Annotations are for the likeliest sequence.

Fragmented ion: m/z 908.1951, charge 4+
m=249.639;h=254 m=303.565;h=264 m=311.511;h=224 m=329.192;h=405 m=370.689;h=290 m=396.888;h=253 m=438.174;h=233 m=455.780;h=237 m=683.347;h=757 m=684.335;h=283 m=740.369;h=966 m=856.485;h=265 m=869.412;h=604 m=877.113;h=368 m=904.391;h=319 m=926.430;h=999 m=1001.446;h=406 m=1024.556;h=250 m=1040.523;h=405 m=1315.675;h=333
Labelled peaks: y3+ +GPR 329.192 | y7+ 683.347 | y8+ +G 740.369 | y8++ 370.689 | y9+ +E 869.412 | y10+ +G 926.430 | y27+++ 877.113 | b10+ 1001.446
Sequence: EEETEAAIGAPPAATEGPETKPVLMALGEGPGAEGPR - possible, 60%
Measured neutral mass: 3628.751 Da

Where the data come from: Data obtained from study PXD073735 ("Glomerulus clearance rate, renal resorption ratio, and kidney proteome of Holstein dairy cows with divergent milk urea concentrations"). This sample is of Bos taurus origin. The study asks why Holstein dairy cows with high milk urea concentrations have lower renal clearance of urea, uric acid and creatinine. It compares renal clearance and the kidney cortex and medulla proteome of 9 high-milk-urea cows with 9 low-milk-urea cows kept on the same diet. Sample conditions: strain: German Holstein; material: kidney cortex and medulla; medium: total mixed ration, 15% crude protein. Peptides were generated by digestion with trypsin. Analysis was carried out on Q Exactive HF.